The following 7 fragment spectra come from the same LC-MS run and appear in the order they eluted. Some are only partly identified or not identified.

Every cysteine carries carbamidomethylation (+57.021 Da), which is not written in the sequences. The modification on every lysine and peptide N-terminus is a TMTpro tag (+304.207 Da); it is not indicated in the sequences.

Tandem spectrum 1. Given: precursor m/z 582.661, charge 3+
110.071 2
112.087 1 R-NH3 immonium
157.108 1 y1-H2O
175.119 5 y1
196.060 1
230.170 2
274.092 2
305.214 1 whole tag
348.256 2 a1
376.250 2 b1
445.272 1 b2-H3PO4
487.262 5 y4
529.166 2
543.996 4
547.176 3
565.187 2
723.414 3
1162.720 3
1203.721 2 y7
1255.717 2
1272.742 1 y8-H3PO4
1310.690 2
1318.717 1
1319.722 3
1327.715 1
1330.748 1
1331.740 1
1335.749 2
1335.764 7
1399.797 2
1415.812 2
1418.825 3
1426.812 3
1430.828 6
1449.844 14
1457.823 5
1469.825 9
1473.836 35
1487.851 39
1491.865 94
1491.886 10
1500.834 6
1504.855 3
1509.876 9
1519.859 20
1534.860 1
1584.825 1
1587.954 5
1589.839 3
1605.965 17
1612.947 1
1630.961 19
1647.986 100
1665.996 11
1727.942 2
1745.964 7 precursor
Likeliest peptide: AS(ph)QKRPSQR - 90%

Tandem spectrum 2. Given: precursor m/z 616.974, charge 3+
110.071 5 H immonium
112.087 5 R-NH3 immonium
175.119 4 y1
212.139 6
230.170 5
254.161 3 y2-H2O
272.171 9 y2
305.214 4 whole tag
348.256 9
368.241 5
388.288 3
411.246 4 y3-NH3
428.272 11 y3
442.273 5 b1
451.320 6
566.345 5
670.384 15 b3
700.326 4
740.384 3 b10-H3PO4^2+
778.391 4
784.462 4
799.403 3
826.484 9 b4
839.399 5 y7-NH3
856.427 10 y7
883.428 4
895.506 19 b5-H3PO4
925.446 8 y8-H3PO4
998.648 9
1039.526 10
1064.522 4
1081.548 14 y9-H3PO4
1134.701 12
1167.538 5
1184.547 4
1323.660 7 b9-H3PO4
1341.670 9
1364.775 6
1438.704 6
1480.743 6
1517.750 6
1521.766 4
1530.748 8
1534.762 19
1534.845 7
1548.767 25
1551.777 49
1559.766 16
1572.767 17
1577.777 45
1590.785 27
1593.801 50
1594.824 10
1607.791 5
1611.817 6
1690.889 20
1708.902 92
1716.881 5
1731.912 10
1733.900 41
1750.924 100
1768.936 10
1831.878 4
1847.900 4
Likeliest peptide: HLDRS(ph)PESDRPR - 99%

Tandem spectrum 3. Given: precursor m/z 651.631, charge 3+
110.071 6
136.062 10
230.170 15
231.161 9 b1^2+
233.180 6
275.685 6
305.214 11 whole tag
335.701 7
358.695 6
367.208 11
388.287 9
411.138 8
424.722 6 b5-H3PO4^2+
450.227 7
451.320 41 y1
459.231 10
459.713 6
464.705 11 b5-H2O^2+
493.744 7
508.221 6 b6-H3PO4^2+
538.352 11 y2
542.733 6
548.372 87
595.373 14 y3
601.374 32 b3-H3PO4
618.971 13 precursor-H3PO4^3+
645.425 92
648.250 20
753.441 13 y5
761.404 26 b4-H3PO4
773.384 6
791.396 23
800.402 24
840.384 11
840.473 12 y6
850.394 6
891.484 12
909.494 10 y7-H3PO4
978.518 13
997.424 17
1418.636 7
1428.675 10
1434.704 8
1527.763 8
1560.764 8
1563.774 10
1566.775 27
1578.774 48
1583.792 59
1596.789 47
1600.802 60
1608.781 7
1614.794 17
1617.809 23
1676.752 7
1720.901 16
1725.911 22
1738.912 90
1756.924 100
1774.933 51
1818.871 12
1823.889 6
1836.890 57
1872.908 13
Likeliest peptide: RAS(ph)CSS(ph)STGGSK - 40%; alternatively RAS(ph)CS(ph)SSTGGSK - 30%; alternatively RASCS(ph)S(ph)STGGSK - 25%
The site of the modification is ambiguous.

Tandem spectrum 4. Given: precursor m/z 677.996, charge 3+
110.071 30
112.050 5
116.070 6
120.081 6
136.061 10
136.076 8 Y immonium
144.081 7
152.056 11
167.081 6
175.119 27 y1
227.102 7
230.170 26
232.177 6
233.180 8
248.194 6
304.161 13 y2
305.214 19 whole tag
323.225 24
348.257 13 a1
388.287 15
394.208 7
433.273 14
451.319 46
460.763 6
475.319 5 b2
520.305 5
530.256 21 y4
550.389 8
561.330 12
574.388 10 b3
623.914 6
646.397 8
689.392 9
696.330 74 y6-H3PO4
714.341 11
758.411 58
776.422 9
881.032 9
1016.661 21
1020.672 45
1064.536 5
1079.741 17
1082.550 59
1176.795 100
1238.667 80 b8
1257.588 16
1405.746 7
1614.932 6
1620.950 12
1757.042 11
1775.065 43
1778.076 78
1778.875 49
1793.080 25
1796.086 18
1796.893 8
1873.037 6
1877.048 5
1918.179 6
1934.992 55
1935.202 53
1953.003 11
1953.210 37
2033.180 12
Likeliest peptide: AVVYRETDPS(ph)PEER - 90%

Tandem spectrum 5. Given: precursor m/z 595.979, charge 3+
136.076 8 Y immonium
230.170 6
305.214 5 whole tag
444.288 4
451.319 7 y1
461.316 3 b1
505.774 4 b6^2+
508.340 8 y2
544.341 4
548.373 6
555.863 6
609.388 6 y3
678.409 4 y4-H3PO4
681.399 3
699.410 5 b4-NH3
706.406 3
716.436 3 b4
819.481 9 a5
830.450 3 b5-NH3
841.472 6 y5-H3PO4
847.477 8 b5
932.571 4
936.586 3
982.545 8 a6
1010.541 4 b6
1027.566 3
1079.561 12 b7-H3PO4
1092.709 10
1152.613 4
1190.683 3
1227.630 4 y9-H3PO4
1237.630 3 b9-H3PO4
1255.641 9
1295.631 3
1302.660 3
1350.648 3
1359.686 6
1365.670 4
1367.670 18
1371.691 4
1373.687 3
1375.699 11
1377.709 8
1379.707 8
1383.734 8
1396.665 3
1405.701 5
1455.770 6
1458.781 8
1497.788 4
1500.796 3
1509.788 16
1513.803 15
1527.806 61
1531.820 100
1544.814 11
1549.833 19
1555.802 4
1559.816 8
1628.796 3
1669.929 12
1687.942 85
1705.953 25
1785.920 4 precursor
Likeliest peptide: RPASMYS(ph)TGK - 90%

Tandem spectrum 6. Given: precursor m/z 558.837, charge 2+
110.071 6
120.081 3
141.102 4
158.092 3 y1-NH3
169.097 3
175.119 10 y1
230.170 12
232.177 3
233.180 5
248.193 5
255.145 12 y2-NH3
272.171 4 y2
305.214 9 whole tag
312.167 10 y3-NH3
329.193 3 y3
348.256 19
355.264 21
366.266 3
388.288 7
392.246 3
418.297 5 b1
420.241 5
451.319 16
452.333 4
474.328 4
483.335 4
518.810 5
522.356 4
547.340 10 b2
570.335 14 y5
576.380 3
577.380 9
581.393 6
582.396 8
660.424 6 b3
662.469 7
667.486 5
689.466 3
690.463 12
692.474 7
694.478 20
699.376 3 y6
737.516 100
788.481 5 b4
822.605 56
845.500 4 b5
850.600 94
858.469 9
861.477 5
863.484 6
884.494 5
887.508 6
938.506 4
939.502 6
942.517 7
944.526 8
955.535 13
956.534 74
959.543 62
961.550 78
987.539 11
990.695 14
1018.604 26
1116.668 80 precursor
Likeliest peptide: LELQGPR - 45%; alternatively LEIQGPR - 45%
These differ only by I and L, which have the same mass.

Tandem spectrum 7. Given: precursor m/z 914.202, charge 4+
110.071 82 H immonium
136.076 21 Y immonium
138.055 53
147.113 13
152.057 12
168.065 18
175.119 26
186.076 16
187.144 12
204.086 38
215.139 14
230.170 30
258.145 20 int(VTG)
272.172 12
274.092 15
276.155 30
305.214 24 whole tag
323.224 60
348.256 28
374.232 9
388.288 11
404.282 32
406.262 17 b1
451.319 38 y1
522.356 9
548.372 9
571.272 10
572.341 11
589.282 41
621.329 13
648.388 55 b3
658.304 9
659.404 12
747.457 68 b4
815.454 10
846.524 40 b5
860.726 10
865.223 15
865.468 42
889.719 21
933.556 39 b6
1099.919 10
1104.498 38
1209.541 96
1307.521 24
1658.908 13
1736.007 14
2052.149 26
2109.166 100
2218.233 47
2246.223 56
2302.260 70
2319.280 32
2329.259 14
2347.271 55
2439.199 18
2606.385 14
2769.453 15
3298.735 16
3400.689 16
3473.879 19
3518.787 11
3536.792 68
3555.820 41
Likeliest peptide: TLEVVSPS(ph)QSVTGSAGHTPYYQSPTDEK - 15%; alternatively TLEVVSPSQS(ph)VTGSAGHTPYYQSPTDEK - 15%; alternatively TLEVVSPSQSVTGSAGHTPYYQS(ph)PTDEK - 15%; alternatively TLEVVSPSQSVTGS(ph)AGHTPYYQSPTDEK - 10%
The site of the modification is ambiguous.

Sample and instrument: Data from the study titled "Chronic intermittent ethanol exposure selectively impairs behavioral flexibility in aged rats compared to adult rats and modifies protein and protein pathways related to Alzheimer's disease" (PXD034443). The biological material was derived from Rattus norvegicus. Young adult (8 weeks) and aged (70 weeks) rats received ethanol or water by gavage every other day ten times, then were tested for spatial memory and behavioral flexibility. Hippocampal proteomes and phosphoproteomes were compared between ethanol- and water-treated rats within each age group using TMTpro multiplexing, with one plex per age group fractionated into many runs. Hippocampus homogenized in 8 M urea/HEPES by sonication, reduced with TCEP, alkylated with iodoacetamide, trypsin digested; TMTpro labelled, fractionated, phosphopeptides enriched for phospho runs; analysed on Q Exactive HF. Proteolysis: trypsin. Instrument: Q Exactive HF.